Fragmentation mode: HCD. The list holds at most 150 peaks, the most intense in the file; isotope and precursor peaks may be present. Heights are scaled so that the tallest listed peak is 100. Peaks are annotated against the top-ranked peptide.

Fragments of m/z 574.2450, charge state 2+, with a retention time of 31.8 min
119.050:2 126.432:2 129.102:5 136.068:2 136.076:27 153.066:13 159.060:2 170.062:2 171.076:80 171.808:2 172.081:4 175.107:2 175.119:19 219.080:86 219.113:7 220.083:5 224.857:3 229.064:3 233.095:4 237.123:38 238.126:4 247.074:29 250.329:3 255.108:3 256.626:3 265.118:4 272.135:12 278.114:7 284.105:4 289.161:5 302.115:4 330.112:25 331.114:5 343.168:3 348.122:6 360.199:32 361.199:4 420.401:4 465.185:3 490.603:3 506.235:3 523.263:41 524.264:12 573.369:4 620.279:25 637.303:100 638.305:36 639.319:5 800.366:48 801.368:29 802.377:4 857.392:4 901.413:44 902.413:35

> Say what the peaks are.
y1 at 175.119; y2 at 289.161; y3 at 360.199; y4 at 523.263; y5 at 637.303; y6 at 800.366; y7 at 901.413; b2 at 247.074; b3 at 348.122; y2-NH3 at 272.135; y3-NH3 at 343.168; y4-NH3 at 506.235; y5-NH3 at 620.279; b2-H2O at 229.064; b3-H2O at 330.112; a2 at 219.080; internal-MT at 233.095; internal-TY-CO at 237.123; internal-TY at 265.118; internal-YN at 278.114; imm Y at 136.076; a2 M+1 at 220.083; internal-TY-CO M+1 at 238.126; b3-H2O M+1 at 331.114; y3 M+1 at 361.199; y4 M+1 at 524.264; y5 M+1 at 638.305; y6 M+1 at 801.368; y6 M+2 at 802.377; y7 M+1 at 902.413

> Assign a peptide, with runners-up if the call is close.
DMTYNYANR
Match probability: 99%
Other contenders: none

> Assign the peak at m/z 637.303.
It is y5 at m/z 637.303: the last 5 residues (NYANR), charge 1+.

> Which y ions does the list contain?
y1, y2, y3, y4, y5, y6 and y7.

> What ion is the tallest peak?
Peak m/z 637.303 -> y5: the last 5 residues (NYANR), charge 1+.

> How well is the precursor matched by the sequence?
Calc. m/z 574.2455, error -0.8 ppm.